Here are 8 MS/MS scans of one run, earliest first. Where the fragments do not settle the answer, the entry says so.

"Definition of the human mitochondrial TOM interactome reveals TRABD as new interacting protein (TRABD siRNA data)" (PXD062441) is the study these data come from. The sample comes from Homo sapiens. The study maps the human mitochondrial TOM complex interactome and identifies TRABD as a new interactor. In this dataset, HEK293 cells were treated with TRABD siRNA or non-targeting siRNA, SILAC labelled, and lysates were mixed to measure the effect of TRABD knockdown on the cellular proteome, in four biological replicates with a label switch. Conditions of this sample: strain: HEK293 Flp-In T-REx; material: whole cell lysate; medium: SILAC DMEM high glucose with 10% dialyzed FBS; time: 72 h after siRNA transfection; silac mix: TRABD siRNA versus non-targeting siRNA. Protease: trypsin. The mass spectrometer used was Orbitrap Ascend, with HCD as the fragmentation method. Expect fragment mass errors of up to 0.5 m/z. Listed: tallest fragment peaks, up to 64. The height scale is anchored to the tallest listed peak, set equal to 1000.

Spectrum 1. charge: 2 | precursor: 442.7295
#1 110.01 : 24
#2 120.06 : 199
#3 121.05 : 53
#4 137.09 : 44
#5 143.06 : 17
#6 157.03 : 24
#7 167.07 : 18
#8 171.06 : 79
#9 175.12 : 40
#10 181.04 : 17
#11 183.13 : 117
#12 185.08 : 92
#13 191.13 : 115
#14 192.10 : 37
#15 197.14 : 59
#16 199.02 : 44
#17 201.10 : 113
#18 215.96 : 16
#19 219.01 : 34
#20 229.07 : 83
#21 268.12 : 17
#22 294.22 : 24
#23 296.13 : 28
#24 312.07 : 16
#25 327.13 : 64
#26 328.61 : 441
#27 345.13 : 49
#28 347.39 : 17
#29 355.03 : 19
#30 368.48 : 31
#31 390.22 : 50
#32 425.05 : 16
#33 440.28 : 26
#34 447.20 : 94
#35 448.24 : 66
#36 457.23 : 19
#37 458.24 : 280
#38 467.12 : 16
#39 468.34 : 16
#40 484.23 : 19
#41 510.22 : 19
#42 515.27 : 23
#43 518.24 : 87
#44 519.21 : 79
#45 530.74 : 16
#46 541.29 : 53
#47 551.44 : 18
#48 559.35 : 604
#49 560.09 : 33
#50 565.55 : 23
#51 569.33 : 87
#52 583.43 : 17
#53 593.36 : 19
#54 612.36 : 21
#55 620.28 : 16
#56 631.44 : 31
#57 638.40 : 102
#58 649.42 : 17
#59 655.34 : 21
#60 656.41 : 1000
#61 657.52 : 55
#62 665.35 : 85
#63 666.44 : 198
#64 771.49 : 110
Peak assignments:
185.08 → y1 +R[Label:13C(6)15N(4)]
345.13 → y2 +C[Carbamidomethyl]
458.24 → y3 +L
559.35 → y4 +T
656.41 → y5 +P
328.61 → y5^2+
771.49 → y6 +D
229.07 → b2 +ID
327.13 → y2-H2O
440.28 → y3-H2O
541.29 → y4-H2O
638.40 → y5-H2O
201.10 → a2
657.52 → y5 M+1
Proposed sequence: IDPTLC[Carbamidomethyl]R[Label:13C(6)15N(4)] 0.99
Formula: C30[13C]6H63N7[15N]4O12S
Theoretical neutral mass: 883.4461 Da
Intensity explained: 58%
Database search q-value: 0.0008

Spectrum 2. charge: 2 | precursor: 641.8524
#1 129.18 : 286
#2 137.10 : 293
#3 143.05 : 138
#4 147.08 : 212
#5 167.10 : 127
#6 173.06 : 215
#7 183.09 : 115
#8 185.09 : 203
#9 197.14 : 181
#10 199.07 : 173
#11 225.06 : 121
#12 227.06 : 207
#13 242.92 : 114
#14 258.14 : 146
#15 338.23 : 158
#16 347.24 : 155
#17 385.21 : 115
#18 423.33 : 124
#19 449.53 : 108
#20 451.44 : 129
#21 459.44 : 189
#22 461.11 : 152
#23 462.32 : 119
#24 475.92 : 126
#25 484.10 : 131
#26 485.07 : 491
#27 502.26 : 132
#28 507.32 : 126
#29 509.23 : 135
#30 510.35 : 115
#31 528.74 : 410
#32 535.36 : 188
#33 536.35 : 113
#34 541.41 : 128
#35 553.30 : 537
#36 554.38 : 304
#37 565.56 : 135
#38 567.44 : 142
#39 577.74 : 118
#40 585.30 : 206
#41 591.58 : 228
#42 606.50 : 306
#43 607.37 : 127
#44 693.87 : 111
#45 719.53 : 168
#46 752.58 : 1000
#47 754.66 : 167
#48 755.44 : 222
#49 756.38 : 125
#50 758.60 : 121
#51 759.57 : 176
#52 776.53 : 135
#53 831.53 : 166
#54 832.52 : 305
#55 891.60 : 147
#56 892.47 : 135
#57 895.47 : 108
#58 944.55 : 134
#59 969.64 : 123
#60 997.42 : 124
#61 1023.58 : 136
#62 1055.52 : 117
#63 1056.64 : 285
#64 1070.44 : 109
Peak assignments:
147.08 → y1 +K
347.24 → y3 +SL
719.53 → y6 +Q[Deamidated]QD
832.52 → y7 +L
969.64 → y8 +H
485.07 → y8^2+
1056.64 → y9 +S
528.74 → y9^2+
227.06 → b2 +IL
451.44 → b4 +SH
1023.58 → b9
129.18 → y1-H2O
423.33 → a4
Proposed sequence: ILSHLQ[Deamidated]QDSLK 0.50; alternatively ILSHLQQ[Deamidated]DSLK 0.45
These differ only in where the modification sits.

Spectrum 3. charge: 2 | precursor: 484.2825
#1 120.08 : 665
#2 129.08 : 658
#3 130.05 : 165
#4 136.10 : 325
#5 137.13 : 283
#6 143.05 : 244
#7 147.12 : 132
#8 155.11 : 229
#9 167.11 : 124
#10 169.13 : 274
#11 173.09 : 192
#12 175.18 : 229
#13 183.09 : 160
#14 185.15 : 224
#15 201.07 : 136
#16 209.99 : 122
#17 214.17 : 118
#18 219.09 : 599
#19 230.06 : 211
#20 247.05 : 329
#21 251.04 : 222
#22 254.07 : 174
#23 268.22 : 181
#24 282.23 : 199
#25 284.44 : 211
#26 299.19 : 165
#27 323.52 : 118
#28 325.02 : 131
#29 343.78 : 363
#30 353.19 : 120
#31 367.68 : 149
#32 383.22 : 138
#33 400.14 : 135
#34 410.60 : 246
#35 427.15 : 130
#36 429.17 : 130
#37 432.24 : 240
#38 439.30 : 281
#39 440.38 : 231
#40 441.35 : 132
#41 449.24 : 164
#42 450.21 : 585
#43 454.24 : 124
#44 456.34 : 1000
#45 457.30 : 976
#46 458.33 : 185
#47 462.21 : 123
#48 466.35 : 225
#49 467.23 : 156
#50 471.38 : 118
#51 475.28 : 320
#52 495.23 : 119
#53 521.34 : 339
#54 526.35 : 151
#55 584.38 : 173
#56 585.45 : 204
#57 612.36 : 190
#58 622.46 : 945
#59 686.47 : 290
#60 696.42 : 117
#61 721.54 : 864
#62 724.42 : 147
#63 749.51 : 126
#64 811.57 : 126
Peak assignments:
185.15 → y1 +R[Label:13C(6)15N(4)]
353.19 → y3 +PA
450.21 → y4 +P
521.34 → y5 +A
622.46 → y6 +T
721.54 → y7 +V
247.05 → b2 +FV
167.11 → y1-H2O
219.09 → a2
475.28 → precursor-H2O^2+
Proposed sequence: FVVTAPPAR[Label:13C(6)15N(4)] 0.99
Formula: C39[13C]6H72N8[15N]4O11
Theoretical neutral mass: 966.5526 Da
Intensity explained: 26%
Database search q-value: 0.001

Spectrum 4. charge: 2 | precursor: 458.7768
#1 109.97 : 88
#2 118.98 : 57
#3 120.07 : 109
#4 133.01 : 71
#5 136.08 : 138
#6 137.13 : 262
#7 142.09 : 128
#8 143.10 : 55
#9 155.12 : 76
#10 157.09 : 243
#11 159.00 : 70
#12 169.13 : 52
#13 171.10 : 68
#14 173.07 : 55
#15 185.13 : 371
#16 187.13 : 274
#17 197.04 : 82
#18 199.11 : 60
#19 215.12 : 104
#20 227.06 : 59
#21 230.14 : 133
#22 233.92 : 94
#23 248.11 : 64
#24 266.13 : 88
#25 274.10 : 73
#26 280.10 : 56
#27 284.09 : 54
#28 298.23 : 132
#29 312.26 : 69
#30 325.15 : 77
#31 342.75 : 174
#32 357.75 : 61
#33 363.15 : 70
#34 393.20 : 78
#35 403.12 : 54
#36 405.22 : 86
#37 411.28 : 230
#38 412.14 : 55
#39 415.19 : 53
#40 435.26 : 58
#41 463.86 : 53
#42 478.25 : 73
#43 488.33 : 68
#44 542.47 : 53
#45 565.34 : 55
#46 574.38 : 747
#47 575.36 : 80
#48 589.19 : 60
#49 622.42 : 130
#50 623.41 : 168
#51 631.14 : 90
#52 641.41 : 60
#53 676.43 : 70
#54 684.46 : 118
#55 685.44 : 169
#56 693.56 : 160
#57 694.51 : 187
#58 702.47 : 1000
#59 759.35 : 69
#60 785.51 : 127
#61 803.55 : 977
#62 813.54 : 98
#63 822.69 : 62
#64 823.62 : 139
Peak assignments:
185.13 → y1 +R[Label:13C(6)15N(4)]
298.23 → y2 +I
411.28 → y3 +L
574.38 → y4 +Y
702.47 → y5 +Q
803.55 → y6 +T
215.12 → b2 +IT
684.46 → y5-H2O
685.44 → y5-NH3
785.51 → y6-H2O
197.04 → b2-H2O
325.15 → b3-H2O
488.33 → b4-H2O
187.13 → a2
478.25 → a4
136.08 → imm(Y)
412.14 → y3 M+1
575.36 → y4 M+1
Proposed sequence: ITQYLIR[Label:13C(6)15N(4)] 0.99
Formula: C36[13C]6H71N7[15N]4O11
Theoretical neutral mass: 915.5417 Da
Intensity explained: 54%
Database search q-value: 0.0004

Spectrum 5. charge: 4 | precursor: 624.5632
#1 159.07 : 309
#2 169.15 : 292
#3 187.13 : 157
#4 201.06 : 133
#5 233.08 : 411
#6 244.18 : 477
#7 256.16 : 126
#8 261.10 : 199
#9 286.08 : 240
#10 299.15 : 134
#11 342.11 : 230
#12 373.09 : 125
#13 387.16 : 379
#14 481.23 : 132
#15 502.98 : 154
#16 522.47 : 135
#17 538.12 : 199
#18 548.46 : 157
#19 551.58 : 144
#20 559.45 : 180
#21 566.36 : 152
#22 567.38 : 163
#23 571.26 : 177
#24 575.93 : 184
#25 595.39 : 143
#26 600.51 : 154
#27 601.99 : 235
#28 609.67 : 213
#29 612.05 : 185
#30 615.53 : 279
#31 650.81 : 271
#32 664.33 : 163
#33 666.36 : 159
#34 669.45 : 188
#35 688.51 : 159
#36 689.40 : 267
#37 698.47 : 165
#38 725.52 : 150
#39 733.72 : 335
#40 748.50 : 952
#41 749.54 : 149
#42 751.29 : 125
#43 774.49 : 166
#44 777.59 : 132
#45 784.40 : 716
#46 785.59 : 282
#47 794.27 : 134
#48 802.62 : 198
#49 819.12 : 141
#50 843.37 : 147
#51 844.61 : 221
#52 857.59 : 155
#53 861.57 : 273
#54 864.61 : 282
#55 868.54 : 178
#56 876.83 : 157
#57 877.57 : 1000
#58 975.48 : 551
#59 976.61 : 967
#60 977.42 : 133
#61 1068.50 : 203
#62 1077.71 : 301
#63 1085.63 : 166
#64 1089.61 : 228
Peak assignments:
256.16 → y2 +AR[Label:13C(6)15N(4)]
669.45 → y5 +HFE
784.40 → y6 +D
698.47 → y11^2+
733.72 → y12^2+ +A
877.57 → y14^2+ +WT
975.48 → y16^2+ +PV
650.81 → y16^3+
1068.50 → y18^2+ +GE
261.10 → b2 +LF
233.08 → a2
689.40 → b12^2+ or y11-H2O^2+
159.07 → imm(W)
785.59 → y6 M+1
Proposed sequence: LFVGEPVWTAYNR[Label:13C(6)15N(4)]PADHFEAR[Label:13C(6)15N(4)] 0.99
Formula: C103[13C]12H163N23[15N]8O31
Theoretical neutral mass: 2494.2297 Da
Intensity explained: 31%
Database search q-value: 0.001

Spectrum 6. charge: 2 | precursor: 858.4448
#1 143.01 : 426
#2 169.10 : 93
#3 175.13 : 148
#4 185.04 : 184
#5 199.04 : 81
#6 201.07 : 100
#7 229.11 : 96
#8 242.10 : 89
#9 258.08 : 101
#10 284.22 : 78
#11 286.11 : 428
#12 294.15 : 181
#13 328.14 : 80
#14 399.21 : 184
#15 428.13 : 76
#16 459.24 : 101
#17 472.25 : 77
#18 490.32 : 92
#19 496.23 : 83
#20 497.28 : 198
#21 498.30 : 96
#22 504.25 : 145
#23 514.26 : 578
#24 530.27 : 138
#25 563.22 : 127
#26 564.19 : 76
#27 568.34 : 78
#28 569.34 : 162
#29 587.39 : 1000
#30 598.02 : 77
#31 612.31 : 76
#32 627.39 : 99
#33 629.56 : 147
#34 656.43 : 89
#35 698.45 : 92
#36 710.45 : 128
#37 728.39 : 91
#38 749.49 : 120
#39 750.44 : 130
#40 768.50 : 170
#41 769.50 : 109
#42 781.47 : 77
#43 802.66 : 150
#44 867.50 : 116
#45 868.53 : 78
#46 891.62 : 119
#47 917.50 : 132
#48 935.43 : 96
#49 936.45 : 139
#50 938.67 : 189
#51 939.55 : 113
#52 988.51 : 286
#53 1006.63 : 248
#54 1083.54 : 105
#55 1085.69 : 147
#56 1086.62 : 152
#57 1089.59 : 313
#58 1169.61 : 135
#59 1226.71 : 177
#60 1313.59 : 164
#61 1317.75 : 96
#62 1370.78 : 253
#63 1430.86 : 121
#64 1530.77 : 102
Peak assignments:
294.15 → y2 +FK
490.32 → y4 +PV
587.39 → y5 +P
917.50 → y8 +DSQ
459.24 → y8^2+
988.51 → y9 +A
1089.59 → y10 +T
1317.75 → y12 +DL
1430.86 → y13 +L
286.11 → b2 +[Carbamidomethyl]-LD
399.21 → b3 +L
514.26 → b4 +D
627.39 → b5 +L
728.39 → b6 +T
1226.71 → b11
472.25 → y4-H2O
569.34 → y5-H2O
698.45 → y6-NH3
496.23 → b4-H2O
497.28 → b4-NH3
710.45 → b6-H2O
781.47 → b7-H2O
143.01 → a1
258.08 → a2
Proposed sequence: [Carbamidomethyl]-LDLDLTADSQPPVFK 0.70

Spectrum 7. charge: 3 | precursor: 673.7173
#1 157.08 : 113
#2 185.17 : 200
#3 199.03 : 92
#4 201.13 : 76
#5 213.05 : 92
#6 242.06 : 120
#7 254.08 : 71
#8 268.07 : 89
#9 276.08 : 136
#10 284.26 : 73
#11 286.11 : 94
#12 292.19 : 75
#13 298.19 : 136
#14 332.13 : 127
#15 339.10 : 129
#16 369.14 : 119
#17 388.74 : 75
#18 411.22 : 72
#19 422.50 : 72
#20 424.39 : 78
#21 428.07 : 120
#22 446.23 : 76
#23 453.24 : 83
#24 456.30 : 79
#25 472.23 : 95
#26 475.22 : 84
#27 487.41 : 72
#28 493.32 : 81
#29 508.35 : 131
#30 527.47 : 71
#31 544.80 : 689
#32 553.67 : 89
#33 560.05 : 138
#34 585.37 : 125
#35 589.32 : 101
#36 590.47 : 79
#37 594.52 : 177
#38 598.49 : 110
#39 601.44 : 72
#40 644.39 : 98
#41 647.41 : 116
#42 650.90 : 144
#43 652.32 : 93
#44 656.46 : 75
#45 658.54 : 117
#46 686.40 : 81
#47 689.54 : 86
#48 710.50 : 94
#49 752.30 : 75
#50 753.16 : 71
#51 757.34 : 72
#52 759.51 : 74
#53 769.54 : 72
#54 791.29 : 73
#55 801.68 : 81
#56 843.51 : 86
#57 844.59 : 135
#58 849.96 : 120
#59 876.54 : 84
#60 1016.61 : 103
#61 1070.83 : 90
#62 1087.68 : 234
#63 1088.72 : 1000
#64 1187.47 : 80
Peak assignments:
185.17 → y1 +R[Label:13C(6)15N(4)]
298.19 → y2 +L
411.22 → y3 +L
508.35 → y4 +P
644.39 → y5 +K[Label:13C(6)15N(2)]
844.59 → y7 +SI
1088.72 → y9 +PF
544.80 → y9^2+
594.52 → y10^2+ +V
650.90 → y11^2+ +L
686.40 → y12^2+ +A
276.08 → b2 +DC[Carbamidomethyl]
585.37 → y10-H2O^2+
769.54 → y14-H2O^2+
446.23 → b4-H2O
Proposed sequence: DC[Carbamidomethyl]TSALALVPFSIK[Label:13C(6)15N(2)]PLLR[Label:13C(6)15N(4)] 0.99
Formula: C79[13C]12H153N17[15N]6O25S
Theoretical neutral mass: 2018.1353 Da
Intensity explained: 42%
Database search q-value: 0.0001

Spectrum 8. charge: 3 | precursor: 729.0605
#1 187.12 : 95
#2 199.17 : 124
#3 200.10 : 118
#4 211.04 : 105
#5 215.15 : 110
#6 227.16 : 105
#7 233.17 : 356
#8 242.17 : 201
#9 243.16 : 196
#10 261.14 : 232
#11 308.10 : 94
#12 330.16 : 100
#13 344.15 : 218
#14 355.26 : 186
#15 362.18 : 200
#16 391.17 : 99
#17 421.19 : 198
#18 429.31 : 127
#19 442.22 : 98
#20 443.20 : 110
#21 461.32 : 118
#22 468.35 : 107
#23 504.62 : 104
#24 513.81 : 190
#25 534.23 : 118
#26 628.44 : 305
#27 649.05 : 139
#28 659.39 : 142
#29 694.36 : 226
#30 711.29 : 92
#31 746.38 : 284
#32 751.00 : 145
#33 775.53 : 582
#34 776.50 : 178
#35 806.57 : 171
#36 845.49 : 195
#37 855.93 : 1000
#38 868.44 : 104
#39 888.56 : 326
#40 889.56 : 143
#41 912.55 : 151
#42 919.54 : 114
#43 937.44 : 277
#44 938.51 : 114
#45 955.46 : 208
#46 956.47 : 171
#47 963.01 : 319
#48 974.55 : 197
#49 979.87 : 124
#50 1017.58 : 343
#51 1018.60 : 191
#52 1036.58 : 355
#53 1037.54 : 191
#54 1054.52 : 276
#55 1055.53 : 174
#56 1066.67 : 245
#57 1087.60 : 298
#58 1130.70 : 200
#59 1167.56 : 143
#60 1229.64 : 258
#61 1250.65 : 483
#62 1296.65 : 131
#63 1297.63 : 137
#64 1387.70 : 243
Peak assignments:
442.22 → y4
659.39 → y6 +GC[Carbamidomethyl]
330.16 → y6^2+
746.38 → y7 +S
845.49 → y8 +V
974.55 → y9 +E
1087.60 → y10 +L
1250.65 → y11 +Y
1387.70 → y12 +H
694.36 → y12^2+
751.00 → y13^2+ +L
855.93 → y15^2+ +PL
912.55 → y16^2+ +L
963.01 → y17^2+ +T
1036.58 → y18^2+ +F
261.14 → b2 +LF
362.18 → b3 +T
468.35 → b8^2+
344.15 → b3-H2O
233.17 → a2
Proposed sequence: LFTLPLLHYLEVSGC[Carbamidomethyl]GSLR[Label:13C(6)15N(4)] 0.99
Formula: C94[13C]6H159N21[15N]4O27S
Theoretical neutral mass: 2184.1641 Da
Intensity explained: 41%
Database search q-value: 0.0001